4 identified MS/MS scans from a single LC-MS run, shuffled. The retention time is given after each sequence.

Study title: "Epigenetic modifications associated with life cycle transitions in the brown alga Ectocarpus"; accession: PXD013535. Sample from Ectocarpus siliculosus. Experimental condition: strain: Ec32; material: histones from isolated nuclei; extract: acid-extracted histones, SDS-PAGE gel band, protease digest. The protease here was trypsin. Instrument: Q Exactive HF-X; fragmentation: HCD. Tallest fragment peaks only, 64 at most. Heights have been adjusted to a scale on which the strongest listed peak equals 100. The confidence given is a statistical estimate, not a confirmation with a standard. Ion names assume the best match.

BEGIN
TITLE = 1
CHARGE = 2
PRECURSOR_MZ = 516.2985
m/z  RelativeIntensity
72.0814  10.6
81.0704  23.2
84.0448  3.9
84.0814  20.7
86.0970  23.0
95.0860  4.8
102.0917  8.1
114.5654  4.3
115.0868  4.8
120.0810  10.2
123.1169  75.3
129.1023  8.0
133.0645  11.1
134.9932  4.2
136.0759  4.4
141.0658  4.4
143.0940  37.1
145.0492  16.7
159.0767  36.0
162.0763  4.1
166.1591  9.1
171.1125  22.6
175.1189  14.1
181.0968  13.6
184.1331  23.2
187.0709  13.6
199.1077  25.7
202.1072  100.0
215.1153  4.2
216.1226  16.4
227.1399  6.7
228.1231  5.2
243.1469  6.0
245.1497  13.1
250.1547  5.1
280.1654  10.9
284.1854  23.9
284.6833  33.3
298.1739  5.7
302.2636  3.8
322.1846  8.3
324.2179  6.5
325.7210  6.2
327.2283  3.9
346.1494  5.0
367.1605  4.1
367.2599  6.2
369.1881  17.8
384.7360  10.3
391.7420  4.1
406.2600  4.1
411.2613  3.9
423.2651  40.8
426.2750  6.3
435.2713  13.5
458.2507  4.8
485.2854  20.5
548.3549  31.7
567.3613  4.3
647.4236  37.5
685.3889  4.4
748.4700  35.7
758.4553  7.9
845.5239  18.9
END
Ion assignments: 175.1189 -> y(1), 322.1846 -> y(2), 435.2713 -> y(3), 548.3549 -> y(4), 647.4236 -> y(5), 324.2179 -> y(5)²⁺, 748.4700 -> y(6), 845.5239 -> y(7), 423.2651 -> y(7)²⁺, 187.0709 -> b(2), 367.1605 -> b(4)-H2O, 159.0767 -> a(2), 280.1654 -> internal PTV-H2O, 298.1739 -> internal PTV, 411.2613 -> internal PTVL, 72.0814 -> immonium V, 86.0970 -> immonium L/I, 120.0810 -> immonium F
First choice: DAPTVLLFR
Estimated confidence: 99%
Also possible: none
RT: 74.6 min

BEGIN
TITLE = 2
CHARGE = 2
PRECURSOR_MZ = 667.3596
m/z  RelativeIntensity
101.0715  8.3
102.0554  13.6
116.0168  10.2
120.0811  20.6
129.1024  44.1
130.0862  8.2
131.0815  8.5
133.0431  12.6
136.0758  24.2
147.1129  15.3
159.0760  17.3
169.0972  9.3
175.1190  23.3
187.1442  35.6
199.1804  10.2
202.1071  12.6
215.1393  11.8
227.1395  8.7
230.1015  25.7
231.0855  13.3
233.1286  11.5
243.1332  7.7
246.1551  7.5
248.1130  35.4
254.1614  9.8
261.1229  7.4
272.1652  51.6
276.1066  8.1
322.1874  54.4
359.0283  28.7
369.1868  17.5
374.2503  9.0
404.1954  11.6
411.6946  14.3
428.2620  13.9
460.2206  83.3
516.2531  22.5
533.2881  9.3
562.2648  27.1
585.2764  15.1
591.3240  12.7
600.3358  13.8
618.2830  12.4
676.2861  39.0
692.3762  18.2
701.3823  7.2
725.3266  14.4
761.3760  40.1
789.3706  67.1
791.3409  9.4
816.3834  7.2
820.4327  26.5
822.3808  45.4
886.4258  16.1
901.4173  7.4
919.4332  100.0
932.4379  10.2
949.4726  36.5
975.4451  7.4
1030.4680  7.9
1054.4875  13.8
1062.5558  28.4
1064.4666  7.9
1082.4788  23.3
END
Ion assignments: 175.1190 -> y(1), 428.2620 -> y(4), 591.3240 -> y(5), 692.3762 -> y(6), 820.4327 -> y(7), 949.4726 -> y(8), 159.0760 -> b(2), 272.1652 -> b(3), 1062.5558 -> b(10), 254.1614 -> y(2)-H2O, 932.4379 -> y(8)-NH3, 131.0815 -> a(2), 101.0715 -> immonium Q, 102.0554 -> immonium E, 136.0758 -> immonium Y
First choice: SAILEQTYGVPR
Estimated confidence: 99%
Also possible: none
RT: 53.1 min

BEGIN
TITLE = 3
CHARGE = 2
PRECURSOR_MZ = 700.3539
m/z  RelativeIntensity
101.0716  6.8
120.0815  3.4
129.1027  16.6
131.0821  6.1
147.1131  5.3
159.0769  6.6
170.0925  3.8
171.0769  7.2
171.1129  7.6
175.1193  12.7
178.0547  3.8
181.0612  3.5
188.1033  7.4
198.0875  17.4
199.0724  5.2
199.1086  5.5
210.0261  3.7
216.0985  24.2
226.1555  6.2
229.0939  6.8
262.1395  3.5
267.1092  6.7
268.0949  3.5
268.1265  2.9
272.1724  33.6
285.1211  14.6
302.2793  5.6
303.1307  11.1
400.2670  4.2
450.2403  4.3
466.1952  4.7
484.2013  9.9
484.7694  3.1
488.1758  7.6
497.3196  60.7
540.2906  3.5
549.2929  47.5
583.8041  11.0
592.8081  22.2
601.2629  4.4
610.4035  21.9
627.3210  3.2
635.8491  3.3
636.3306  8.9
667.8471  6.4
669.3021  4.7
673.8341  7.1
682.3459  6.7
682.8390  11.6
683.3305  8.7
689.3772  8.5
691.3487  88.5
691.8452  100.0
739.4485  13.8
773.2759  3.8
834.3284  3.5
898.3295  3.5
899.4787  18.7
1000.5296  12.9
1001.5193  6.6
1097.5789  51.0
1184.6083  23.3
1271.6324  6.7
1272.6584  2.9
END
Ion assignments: 175.1193 -> y(1), 272.1724 -> y(2), 400.2670 -> y(3), 497.3196 -> y(4), 610.4035 -> y(5), 739.4485 -> y(6), 899.4787 -> y(7), 450.2403 -> y(7)²⁺, 1000.5296 -> y(8), 1097.5789 -> y(9), 549.2929 -> y(9)²⁺, 1184.6083 -> y(10), 592.8081 -> y(10)²⁺, 1271.6324 -> y(11), 636.3306 -> y(11)²⁺, 216.0985 -> b(2), 303.1307 -> b(3), 540.2906 -> y(9)-H2O²⁺, 583.8041 -> y(10)-H2O²⁺, 627.3210 -> y(11)-H2O²⁺, 198.0875 -> b(2)-H2O, 199.0724 -> b(2)-NH3, 285.1211 -> b(3)-H2O, 484.2013 -> b(5)-NH3, 773.2759 -> b(7)-NH3, 101.0716 -> a(1), 188.1033 -> a(2), 691.3487 -> p-H2O²⁺, 691.8452 -> p-NH3²⁺, 171.1129 -> internal PT-CO, 199.1086 -> internal PT, 226.1555 -> internal PK, 601.2629 -> internal PTC(cam)EL
First choice: QSSPTC(cam)ELPKPR
Estimated confidence: 99%
Also possible: none
RT: 29.6 min

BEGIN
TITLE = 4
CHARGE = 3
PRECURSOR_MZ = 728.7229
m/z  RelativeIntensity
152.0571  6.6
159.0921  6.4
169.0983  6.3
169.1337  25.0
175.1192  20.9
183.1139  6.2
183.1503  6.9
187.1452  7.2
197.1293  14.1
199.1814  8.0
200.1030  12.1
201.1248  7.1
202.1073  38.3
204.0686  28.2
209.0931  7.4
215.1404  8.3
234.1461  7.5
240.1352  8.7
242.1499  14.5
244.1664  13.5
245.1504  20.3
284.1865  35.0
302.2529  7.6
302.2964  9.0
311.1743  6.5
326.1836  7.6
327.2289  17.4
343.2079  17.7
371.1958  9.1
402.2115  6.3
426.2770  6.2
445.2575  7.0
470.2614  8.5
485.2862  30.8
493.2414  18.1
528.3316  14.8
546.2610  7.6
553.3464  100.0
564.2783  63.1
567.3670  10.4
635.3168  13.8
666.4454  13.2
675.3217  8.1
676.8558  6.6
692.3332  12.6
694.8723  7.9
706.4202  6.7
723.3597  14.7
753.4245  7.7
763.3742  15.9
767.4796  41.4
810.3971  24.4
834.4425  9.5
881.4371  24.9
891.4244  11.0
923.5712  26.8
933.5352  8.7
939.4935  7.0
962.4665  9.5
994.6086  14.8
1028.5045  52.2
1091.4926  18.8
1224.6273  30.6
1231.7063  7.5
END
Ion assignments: 175.1192 -> y(1), 343.2079 -> y(3), 553.3464 -> y(5), 767.4796 -> y(7), 923.5712 -> y(9), 994.6086 -> y(10), 242.1499 -> b(2), 371.1958 -> b(3), 470.2614 -> b(4), 1091.4926 -> b(9), 326.1836 -> y(3)-NH3
First choice: LQEVYEEAEVAGVTIPIPAR
Estimated confidence: 99%
Also possible: none
RT: 84.3 min